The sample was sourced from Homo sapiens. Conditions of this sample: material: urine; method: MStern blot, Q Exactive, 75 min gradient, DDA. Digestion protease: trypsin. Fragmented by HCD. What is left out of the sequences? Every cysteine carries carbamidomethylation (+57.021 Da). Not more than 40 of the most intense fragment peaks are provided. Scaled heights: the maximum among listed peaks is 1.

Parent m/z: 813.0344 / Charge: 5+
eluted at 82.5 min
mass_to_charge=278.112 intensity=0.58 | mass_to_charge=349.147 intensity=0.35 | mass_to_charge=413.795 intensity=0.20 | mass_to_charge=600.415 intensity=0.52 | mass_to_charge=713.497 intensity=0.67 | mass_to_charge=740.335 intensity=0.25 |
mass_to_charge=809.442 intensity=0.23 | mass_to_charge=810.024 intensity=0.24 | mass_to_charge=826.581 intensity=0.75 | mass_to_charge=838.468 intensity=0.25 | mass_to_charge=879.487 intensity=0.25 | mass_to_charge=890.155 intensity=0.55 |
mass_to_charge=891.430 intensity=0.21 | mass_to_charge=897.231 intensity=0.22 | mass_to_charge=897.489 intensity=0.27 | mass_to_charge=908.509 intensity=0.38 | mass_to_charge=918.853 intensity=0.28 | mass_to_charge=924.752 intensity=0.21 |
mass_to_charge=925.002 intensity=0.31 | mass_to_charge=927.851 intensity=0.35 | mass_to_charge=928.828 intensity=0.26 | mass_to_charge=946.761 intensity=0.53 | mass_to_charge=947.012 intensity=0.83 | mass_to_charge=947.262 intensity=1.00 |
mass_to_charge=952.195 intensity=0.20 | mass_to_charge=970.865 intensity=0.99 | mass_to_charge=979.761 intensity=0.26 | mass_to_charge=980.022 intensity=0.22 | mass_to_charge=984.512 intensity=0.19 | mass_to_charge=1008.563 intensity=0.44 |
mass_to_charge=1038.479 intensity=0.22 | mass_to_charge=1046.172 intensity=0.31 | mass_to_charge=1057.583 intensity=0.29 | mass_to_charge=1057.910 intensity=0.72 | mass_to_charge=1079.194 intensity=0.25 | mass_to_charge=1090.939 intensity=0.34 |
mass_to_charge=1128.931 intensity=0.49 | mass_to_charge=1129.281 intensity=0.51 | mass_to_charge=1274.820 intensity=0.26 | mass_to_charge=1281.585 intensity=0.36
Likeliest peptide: NYAEAKDVFLGMFLYEYARRHPDYSVVLLLRLAK
Posterior probability: 0.90
Modified residues: none
Mass error: -1.0 ppm
Residues the ladder does not order: N1-Y2, E4-K6, D7-V8, G11-D23, Y24-V26, L30-K34
Interpreted peaks: 970.865: y24³⁺, 826.581: y7, 1057.910: y26³⁺ M+1, 713.497: y6, 278.112: b2, 600.415: y5, 1128.931: y28³⁺, 1008.563: y25³⁺, 349.147: b3, 1046.172: b26³⁺, 1057.583: y26³⁺, 1274.820: y11, 1079.194: b27³⁺, 809.442: parent-H2O⁵⁺, 1038.479: b9, 891.430: b8, 413.795: y7²⁺